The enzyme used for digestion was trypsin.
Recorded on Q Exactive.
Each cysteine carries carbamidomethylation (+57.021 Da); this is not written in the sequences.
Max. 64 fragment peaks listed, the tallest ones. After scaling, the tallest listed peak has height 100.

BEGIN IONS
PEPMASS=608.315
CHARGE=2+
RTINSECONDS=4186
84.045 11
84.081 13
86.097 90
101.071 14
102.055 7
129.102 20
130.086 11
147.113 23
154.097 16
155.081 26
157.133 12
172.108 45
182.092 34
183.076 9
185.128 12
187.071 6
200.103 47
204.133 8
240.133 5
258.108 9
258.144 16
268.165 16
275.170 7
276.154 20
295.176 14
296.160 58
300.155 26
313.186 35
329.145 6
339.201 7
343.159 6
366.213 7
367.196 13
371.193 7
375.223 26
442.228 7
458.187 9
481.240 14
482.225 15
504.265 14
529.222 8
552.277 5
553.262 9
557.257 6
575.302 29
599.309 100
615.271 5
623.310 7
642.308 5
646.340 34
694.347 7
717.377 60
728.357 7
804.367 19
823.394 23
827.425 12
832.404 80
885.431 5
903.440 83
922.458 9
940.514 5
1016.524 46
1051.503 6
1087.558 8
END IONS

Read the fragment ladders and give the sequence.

Charge 2+ and m/z 608.315 put the neutral mass of the precursor at 1214.615 Da.

In the y series, reading runs from the C-terminus and begins at water plus a proton (19.018):
y1 147.113: +128.095 = K
y2 276.154: +129.041 = E
y3 375.223: +99.069 = V
y4 504.265: +129.042 = E
y5 575.302: +71.037 = A
y6 646.340: +71.038 = A
y7 717.377: +71.037 = A
y8 832.404: +115.027 = D
y9 903.440: +71.036 = A
y10 1016.524: +113.084 = L/I
y11 1087.558: +71.034 = A
Remainder from the last y ion to MH+: 128.06 = Q

For the b series, read from the N-terminus and start from a proton (1.007):
b2 200.103: +199.096 = maybe A + Q; order not shown
b3 313.186: +113.083 = L/I

Answer: the peptide is QALADAAAEVEK, with calculated mass 1214.614 Da. The masses do not tell L from I, so that choice is not read from the ladders.

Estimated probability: 99%
Peaks accounted for: 84.045 immonium E-H2O; 84.081 immonium K-NH3; 86.097 immonium L/I; 101.071 a1; 102.055 immonium E; 129.102 y1-H2O; 130.086 y1-NH3; 147.113 y1; 157.133 AL-CO internal; 172.108 a2; 182.092 b2-H2O; 183.076 b2-NH3; 185.128 AL internal; 187.071 AD internal; 200.103 b2; 258.108 ADA internal; 258.144 y2-H2O; 276.154 y2; 295.176 b3-H2O; 296.160 b3-NH3; 300.155 LAD internal; 313.186 b3; 329.145 ADAA internal; 343.159 AAAE internal; 366.213 b4-H2O; 367.196 b4-NH3; 371.193 ALAD internal; 375.223 y3; 481.240 b5-H2O; 482.225 b5-NH3; 504.265 y4; 552.277 b6-H2O; 553.262 b6-NH3; 575.302 y5; 599.309 prec-H2O 2+; 623.310 b7-H2O; 646.340 y6; 694.347 b8-H2O; 717.377 y7; 823.394 b9-H2O; 832.404 y8; 885.431 y9-H2O; 903.440 y9; 922.458 b10-H2O; 1016.524 y10; 1051.503 b11-H2O; 1087.558 y11